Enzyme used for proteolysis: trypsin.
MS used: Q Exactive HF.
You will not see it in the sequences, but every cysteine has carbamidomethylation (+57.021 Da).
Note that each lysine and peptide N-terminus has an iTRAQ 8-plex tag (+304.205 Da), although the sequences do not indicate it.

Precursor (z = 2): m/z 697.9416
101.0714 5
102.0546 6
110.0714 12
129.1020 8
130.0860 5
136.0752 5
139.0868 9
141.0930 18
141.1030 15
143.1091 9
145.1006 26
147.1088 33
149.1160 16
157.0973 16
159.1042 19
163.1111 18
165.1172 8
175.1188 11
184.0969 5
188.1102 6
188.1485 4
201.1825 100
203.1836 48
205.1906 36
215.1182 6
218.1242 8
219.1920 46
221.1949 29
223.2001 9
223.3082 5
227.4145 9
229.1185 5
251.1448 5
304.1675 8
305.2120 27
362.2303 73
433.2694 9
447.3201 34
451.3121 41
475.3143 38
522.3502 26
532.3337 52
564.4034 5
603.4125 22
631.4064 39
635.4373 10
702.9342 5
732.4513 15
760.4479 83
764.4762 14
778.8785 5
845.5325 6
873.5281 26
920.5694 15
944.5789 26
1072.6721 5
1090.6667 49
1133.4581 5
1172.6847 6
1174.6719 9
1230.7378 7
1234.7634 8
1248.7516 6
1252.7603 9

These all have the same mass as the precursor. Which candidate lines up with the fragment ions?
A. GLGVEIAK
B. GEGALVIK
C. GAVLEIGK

It's A: GLGVEIAK.

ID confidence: secure
Fragment ions: 102.0546 (imm. E), 305.2120 (intact tag), 362.2303 (b1), 447.3201 (a2), 451.3121 (y1), 475.3143 (b2), 522.3502 (y2), 532.3337 (b3), 603.4125 (a4), 631.4064 (b4), 635.4373 (y3), 732.4513 (a5), 760.4479 (b5), 764.4762 (y4), 845.5325 (y5-H2O), 873.5281 (b6), 920.5694 (y6), 944.5789 (b7)